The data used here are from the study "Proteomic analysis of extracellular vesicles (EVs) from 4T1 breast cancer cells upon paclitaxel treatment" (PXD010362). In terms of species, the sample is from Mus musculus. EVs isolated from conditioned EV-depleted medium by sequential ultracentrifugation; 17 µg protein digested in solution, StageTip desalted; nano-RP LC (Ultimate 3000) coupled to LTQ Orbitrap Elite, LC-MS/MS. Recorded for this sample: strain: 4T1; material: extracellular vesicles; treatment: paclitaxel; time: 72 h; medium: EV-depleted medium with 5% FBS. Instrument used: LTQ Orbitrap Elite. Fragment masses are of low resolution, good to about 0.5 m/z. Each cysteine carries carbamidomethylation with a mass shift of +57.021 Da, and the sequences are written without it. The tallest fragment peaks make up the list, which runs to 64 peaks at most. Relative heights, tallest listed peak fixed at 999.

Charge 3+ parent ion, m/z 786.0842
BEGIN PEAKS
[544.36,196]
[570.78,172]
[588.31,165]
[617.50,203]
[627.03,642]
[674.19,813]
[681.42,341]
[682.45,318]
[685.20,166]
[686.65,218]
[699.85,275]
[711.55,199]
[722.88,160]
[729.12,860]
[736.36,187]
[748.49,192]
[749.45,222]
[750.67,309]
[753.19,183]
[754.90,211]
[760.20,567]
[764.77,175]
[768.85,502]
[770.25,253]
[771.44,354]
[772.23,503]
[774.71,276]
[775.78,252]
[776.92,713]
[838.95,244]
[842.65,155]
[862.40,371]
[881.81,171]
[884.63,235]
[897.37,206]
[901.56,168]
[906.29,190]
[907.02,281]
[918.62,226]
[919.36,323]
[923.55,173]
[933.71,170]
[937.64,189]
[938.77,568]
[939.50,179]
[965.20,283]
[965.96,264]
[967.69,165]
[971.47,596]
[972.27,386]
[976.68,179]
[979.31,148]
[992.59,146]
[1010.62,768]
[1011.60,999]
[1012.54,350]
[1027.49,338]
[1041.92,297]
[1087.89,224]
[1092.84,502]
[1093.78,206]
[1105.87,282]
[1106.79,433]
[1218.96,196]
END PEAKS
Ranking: none found